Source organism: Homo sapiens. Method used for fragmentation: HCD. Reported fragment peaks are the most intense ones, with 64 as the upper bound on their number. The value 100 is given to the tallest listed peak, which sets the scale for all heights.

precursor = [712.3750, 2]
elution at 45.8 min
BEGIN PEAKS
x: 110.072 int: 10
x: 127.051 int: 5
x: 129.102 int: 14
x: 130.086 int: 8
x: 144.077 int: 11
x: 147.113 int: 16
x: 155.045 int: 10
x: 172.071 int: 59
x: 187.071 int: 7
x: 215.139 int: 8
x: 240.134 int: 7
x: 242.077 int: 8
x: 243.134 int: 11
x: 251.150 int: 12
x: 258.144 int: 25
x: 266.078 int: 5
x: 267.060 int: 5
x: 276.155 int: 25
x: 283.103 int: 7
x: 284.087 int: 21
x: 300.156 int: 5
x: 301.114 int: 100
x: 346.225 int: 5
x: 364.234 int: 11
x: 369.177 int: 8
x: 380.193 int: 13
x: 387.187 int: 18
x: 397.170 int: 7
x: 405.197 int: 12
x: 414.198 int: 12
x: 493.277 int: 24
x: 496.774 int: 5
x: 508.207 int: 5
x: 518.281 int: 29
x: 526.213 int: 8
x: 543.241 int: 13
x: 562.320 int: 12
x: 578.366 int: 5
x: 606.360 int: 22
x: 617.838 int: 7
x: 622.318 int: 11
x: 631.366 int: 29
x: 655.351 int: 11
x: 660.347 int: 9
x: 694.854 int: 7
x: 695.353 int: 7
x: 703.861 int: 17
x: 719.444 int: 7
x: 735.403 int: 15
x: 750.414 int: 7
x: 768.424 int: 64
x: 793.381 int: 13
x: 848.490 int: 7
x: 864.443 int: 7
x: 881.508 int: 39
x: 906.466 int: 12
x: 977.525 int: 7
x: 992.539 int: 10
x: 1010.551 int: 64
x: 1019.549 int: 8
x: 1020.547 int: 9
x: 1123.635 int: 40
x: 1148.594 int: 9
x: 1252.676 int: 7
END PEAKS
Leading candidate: NGEIEIHLLEEK 99%
Chemical formula: C62H102N16O22; Error: -0.0 ppm; Explained intensity: 85%; Protein: Coiled-coil domain-containing protein 146 (CCDC146, Q8IYE0); Protein's organism: Homo sapiens; Order not fixed by the main ion series: none
Ion assignments: 110.072 (immonium H), 129.102 (y1-H2O), 130.086 (y1-NH3), 144.077 (a2), 147.113 (y1), 155.045 (b2-NH3), 172.071 (b2), 187.071 (internal-GE), 215.139 (internal-EI-CO), 243.134 (internal-EI), 251.150 (internal-IH), 258.144 (y2-H2O), 276.155 (y2), 283.103 (b3-H2O), 284.087 (b3-NH3), 300.156 (internal-GEI), 301.114 (b3), 364.234 (internal-IHL), 380.193 (internal-EIH), 387.187 (y3-H2O), 397.170 (b4-NH3), 405.197 (y3), 414.198 (b4), 493.277 (internal-IEIH), 496.774 (y8-H2O^2), 518.281 (y4), 526.213 (b5-NH3), 543.241 (b5), 562.320 (y9^2), 617.838 (y10-H2O^2), 631.366 (y5), 655.351 (y11^2), 703.861 (precursor-NH3^2), 750.414 (y6-H2O), 768.424 (y6), 793.381 (b7), 881.508 (y7), 906.466 (b8), 992.539 (y8-H2O), 1010.551 (y8), 1019.549 (b9), 1020.547 (b9+i), 1123.635 (y9), 1148.594 (b10), 1252.676 (y10)